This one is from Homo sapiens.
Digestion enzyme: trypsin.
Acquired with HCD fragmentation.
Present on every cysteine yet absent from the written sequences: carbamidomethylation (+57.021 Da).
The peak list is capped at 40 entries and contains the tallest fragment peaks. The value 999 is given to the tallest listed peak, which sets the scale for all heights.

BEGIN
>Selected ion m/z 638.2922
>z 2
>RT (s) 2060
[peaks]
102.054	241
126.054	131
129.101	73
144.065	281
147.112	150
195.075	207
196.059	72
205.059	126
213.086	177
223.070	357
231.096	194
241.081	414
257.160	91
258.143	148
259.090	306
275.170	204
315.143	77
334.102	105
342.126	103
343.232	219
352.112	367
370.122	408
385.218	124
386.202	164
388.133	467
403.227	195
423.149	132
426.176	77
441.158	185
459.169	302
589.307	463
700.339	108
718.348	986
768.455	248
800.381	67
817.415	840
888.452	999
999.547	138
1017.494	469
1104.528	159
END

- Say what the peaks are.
  888.452 -> y(7)+; 718.348 -> y(5)+; 817.415 -> y(6)+; 1017.494 -> y(8)+; 388.133 -> b(3)+; 589.307 -> y(4)+; 241.081 -> b(2)-H2O+; 370.122 -> b(3)-H2O+; 259.090 -> b(2)+; 459.169 -> b(4)+; 144.065 -> a(1)+; 102.054 -> E immonium; 275.170 -> y(2)+; 403.227 -> y(3)+; 231.096 -> a(2)+; 441.158 -> b(4)-H2O+; 386.202 -> y(3)-NH3+; 1104.528 -> y(9)+; 147.112 -> y(1)+; 258.143 -> y(2)-NH3+; 385.218 -> y(3)-H2O+; 700.339 -> y(5)-H2O+; 257.160 -> y(2)-H2O+; 315.143 -> int. WQ; 129.101 -> y(1)-H2O+

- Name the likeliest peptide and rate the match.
  1) [+42.0106]-ESEAVEWQQK (0.90)

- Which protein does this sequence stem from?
  Moesin (MSN, P26038), residues 439 to 448.

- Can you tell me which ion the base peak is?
  Peak at m/z 888.452, assigned y(7)+: the last 7 residues (AVEWQQK), charge 1+.

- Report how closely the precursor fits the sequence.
  Calculation gives m/z 638.2962, hence an error of -6.3 ppm.